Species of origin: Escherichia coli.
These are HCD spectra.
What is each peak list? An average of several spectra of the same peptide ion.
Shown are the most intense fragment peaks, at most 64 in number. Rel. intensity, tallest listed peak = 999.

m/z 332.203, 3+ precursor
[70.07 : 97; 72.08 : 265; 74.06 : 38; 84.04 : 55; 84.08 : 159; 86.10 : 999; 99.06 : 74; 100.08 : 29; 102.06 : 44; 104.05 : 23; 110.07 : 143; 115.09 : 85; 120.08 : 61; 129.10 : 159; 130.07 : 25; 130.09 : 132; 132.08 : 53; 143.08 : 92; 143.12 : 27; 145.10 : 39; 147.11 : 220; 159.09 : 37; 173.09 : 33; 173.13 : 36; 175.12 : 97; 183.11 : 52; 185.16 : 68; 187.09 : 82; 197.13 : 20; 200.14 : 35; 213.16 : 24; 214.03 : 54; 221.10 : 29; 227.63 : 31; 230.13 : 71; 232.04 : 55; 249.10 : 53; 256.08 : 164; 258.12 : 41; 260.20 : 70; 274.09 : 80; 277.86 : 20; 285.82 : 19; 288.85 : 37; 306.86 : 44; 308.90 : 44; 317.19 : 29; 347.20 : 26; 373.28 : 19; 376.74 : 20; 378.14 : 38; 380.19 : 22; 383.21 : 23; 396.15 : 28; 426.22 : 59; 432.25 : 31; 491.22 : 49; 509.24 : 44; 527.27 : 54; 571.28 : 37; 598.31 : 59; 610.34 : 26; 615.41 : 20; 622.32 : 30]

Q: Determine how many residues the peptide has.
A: It has 8 residues.

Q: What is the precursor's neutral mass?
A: Neutral mass = 3 × (m/z − 1.00728) = 993.587 Da.

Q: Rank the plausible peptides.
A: IEHEIIIK
Reliability: 0.99

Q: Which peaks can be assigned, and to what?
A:
y1^2 74.06
immonium E-18 84.04
immonium K-17 84.08
immonium L/I 86.10
immonium E 102.06
immonium H 110.07
y1-18 129.10
y1-17 130.09
y1 147.11
y2 260.20
y3 373.28
y6^2 376.74
int(EHE-18) 378.14
b3 380.19
int(EHE) 396.15
y7-18^2 432.25
b4-18 491.22
b4 509.24
y5 615.41
b5 622.32

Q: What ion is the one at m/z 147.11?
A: m/z 147.11 corresponds to y1, i.e. the last residue (K), charge 1+.

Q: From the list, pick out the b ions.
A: b3, b4 and b5.